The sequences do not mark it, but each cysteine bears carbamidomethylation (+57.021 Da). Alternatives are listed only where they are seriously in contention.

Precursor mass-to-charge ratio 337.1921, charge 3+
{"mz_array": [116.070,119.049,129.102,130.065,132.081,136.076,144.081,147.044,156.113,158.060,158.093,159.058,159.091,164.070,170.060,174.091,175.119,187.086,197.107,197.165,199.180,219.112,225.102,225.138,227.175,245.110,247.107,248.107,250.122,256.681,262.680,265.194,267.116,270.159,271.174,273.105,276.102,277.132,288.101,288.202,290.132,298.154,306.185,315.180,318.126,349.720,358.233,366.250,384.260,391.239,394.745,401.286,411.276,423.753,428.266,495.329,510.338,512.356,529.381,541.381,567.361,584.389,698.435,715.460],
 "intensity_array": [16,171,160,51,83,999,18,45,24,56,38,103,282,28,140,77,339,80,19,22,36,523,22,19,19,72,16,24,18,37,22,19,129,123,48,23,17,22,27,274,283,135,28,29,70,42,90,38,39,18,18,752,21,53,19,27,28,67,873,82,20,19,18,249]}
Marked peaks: y1 +R at 175.12; y2 +L at 288.20; y3 +L at 401.29; y4 +K at 529.38; y4++ at 265.19; y5 +W at 715.46; y5++ at 358.23; y6++ +M at 423.75; y1-NH3 at 158.09; y2-NH3 at 271.17; y3-NH3 at 384.26; y4-NH3 at 512.36; y4-NH3++ at 256.68; y5-NH3 at 698.44; y5-NH3++ at 349.72; a2 at 267.12; int LL-CO at 199.18; int LL at 227.18; int MW-CO at 290.13; int WK at 315.18; int MW at 318.13; int WKL at 428.27; imm Y at 136.08; imm W at 159.09
Peptide: YMWKLLR [confident, 99%]
Chemical formula: C49H76N12O9S
Theoretical neutral mass: 1008.5579 Da
Error: -3.4 ppm
Share of listed intensity explained: 66%
Neutral mass: 1008.554 Da
Stretches of unproven order: none

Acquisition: Species: Homo sapiens. Enzymatic digestion was performed using trypsin. How were the ions fragmented? By HCD.